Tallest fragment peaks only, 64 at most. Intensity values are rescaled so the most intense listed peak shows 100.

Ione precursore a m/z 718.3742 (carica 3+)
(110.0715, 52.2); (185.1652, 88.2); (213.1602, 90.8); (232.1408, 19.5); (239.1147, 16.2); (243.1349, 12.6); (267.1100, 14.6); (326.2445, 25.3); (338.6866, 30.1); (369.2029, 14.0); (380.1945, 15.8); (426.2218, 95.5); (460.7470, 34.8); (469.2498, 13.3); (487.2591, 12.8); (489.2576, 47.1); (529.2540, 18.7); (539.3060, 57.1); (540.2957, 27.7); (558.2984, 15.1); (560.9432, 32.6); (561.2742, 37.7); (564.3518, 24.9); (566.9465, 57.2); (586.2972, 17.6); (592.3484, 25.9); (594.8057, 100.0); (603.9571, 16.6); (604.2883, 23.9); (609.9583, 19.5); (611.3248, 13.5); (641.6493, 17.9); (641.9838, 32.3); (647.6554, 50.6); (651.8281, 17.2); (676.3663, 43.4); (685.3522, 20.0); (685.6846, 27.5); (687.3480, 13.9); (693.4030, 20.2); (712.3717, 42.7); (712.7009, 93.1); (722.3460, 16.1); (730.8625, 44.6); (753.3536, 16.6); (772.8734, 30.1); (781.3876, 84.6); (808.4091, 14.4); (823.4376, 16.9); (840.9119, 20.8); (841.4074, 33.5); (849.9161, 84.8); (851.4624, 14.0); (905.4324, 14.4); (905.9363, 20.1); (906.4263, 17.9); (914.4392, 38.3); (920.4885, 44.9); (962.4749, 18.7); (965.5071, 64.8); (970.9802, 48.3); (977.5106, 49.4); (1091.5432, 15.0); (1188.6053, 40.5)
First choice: VILEHTSANPNGPFHIGHGR (0.99)
Formula: C95H145N31O27; Theoretical neutral mass: 2152.0926 Da; Share of listed intensity explained: 82%; Bond coverage: 18 of 19; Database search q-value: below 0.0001; Protein match: Arginine--tRNA ligase (argS, Q6LYG5); Residues: 114-133; Organism: Methanococcus maripaludis; Observed mass: 2152.101 Da
Peak identities: imm H at 110.07, a2 at 185.17, b2 at 213.16, y2 at 232.14, internal HT at 239.11, internal LE at 243.13, internal EH at 267.11, b3 at 326.24, y6^2+ at 338.69, y3 at 369.20, internal LEH at 380.19, y4 at 426.22, y8^2+ at 460.75, y9^2+ at 489.26, y5 at 539.31, a5 at 564.35, y11-NH3^2+ at 586.30, b5 at 592.35, y11^2+ at 594.81, y17^3+ at 609.96, y18^3+ at 647.66, y12^2+ at 651.83, y6 at 676.37, y19^3+ at 685.35, y19^3+ isotope at 685.68, y13^2+ at 687.35, p-H2O^3+ at 712.37, p-NH3^3+ at 712.70, y14-NH3^2+ at 722.35, y14^2+ at 730.86, y15-NH3^2+ at 772.87, y15^2+ at 781.39, y7 at 823.44, y16-H2O^2+ at 840.91, y16-NH3^2+ at 841.41, y16^2+ at 849.92, b8 at 851.46, y17-H2O^2+ at 905.43, y17-H2O^2+ isotope at 905.94, y17^2+ at 914.44, y8 at 920.49, y18-NH3^2+ at 962.47, b9 at 965.51, y18^2+ at 970.98, y9 at 977.51, y10 at 1091.54, y11 at 1188.61

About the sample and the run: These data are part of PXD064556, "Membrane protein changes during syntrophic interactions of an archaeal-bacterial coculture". Species listed for the study: Nitratidesulfovibrio vulgaris str. Hildenborough and Methanococcus maripaludis S2. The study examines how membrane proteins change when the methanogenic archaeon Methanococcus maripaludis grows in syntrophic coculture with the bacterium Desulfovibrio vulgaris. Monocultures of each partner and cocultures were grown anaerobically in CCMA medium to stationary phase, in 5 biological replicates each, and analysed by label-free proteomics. Recorded for this sample: treatment: monoculture; material: whole cells; medium: CCMA medium, anaerobic, 37 °C; time: stationary phase. Enzymatic digestion was performed using trypsin. Peptides were fragmented with HCD and the spectra were recorded on Orbitrap Exploris 480.